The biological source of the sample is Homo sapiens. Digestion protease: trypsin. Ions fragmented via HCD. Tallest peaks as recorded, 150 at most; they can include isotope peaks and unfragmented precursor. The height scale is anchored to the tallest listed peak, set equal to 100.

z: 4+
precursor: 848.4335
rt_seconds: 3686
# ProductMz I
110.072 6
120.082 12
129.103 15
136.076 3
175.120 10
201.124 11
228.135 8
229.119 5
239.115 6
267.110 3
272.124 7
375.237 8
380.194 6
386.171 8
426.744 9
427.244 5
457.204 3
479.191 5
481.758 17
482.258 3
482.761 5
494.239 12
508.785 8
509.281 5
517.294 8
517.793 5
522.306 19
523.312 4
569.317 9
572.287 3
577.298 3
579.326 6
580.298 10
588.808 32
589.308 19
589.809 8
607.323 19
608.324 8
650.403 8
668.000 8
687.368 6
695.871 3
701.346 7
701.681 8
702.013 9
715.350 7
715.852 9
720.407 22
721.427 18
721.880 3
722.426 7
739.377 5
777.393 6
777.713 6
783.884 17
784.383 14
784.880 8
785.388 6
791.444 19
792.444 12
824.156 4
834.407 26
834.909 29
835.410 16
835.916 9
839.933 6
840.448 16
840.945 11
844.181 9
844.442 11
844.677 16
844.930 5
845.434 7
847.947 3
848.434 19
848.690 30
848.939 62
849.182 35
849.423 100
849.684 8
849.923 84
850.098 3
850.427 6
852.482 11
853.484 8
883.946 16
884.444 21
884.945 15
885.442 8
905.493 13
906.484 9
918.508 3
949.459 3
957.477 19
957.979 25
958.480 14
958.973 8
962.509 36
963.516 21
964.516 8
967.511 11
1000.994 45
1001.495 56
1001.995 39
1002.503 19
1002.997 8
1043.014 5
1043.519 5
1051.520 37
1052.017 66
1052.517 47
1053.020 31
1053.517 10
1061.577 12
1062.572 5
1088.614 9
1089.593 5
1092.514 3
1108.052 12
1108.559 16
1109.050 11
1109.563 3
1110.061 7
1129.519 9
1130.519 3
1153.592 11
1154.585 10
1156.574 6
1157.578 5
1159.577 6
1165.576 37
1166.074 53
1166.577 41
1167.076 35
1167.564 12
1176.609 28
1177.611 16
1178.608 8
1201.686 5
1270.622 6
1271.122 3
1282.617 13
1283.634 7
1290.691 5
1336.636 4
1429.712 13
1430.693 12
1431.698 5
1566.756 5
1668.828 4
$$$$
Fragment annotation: 852.482 [y7]; 426.744 [y7++]; 967.511 [y8 +D]; 1153.592 [y9 +W]; 577.298 [y9++]; 1282.617 [y10 +E]; 1429.712 [y11 +F]; 715.350 [y11++]; 1566.756 [y12 +H]; 783.884 [y12++]; 834.407 [y13++ +T]; 883.946 [y14++ +V]; 957.477 [y15++ +F]; 1000.994 [y16++ +S]; 1051.520 [y17++ +T]; 701.346 [y17+++]; 1108.052 [y18++ +L]; 1165.576 [y19++ +D]; 777.393 [y19+++]; 228.135 [b2 +VQ]; 494.239 [b4 +EH]; 607.323 [b5 +L]; 720.407 [b6 +L]; 791.444 [b7 +A]; 905.493 [b8 +N]; 962.509 [b9 +G]; 481.758 [b9++]; 1061.577 [b10 +V]; 1176.609 [b11 +D]; 588.808 [b11++]; 695.871 [b13++ +LT]; 739.377 [b14++ +S]; 129.103 [y1-H2O]; 1043.014 [y17-NH3++]; 1156.574 [y19-H2O++]; 1159.577 [b11-NH3]; 580.298 [b11-NH3++]; 687.368 [b13-NH3++]; 579.326 [a5]; 844.181 [p-NH3++++]; 848.434 [p++++]; 201.124 [internal VT]; 229.119 [internal DL]; 239.115 [internal TH]; 267.110 [internal EH]; 272.124 [internal GVD]; 380.194 [internal EHL]; 386.171 [internal NGVD]; 110.072 [Imm-H]; 120.082 [Imm-F]; 136.076 [Imm-Y]; 427.244 [y7++ M+1]; 482.258 [b9++ M+1]; 589.308 [b11++ M+1]; 589.809 [b11++ M+2]; 608.324 [b5 M+1]; 701.681 [y17+++ M+1]; 702.013 [y17+++ M+2]; 715.852 [y11++ M+1]; 784.383 [y12++ M+1]; 784.880 [y12++ M+2]; 785.388 [y12++ M+3]; 792.444 [b7 M+1]; 834.909 [y13++ M+1]; 835.410 [y13++ M+2]; 835.916 [y13++ M+3]; 848.690 [p++++ M+1]; 848.939 [p++++ M+2]; 853.484 [y7 M+1]; 884.444 [y14++ M+1]; 884.945 [y14++ M+2]; 885.442 [y14++ M+3]; 957.979 [y15++ M+1]; 958.480 [y15++ M+2]; 958.973 [y15++ M+3]; 963.516 [b9 M+1]; 964.516 [b9 M+2]; 1001.495 [y16++ M+1]; 1001.995 [y16++ M+2]; 1002.503 [y16++ M+3]; 1043.519 [y17-NH3++ M+1]; 1052.017 [y17++ M+1]; 1052.517 [y17++ M+2]; 1053.020 [y17++ M+3]; 1062.572 [b10 M+1]; 1108.559 [y18++ M+1]; 1154.585 [y9 M+1]; 1166.074 [y19++ M+1]; 1166.577 [y19++ M+2]; 1167.076 [y19++ M+3]; 1177.611 [b11 M+1]; 1178.608 [b11 M+2]
What it could be:
  VQEHLLANGVDLTSFVTHFEWDM[Oxidation]AKYPVK, fairly confident
  VQEHLLANGVDLTSFVTHFEWDMAKYP[Oxidation]VK, doubtful
Modified residues: oxidation on M23
Molecular formula: C156H232N38O45S
Intensity explained: 71%
Protein: V-type proton ATPase subunit C 2 (ATP6V1C2, Q8NEY4)
Residues whose order the peaks leave open: V1-Q2, E3-H4, M23-K29